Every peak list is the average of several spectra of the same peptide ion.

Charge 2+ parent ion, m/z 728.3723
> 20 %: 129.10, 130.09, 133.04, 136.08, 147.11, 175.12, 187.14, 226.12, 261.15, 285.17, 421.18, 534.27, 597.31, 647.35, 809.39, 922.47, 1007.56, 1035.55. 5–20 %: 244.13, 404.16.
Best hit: AGRTPNPDILC(+57.02)NK
Chance of being right: 99%
Calculated monoisotopic mass: 1454.7300 Da | Explained intensity: 80% | Taxon: Escherichia coli | Residues the ladder does not order: A1-R3, T4-N6, P7-D8
Peak labels: y1-H2O = 129.10; b8 = 809.39; y3 = 421.18; y2 = 261.15; b10 = 1035.55; y4 = 534.27; b9 = 922.47; y1 = 147.11; b6 = 597.31; y1-NH3 = 130.09; y5 = 647.35; a10 = 1007.56; C(cam) immonium = 133.04; b3 = 285.17; y3-NH3 = 404.16; y2-NH3 = 244.13

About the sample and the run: The sample comes from Escherichia coli. The peptide ions were fragmented by HCD.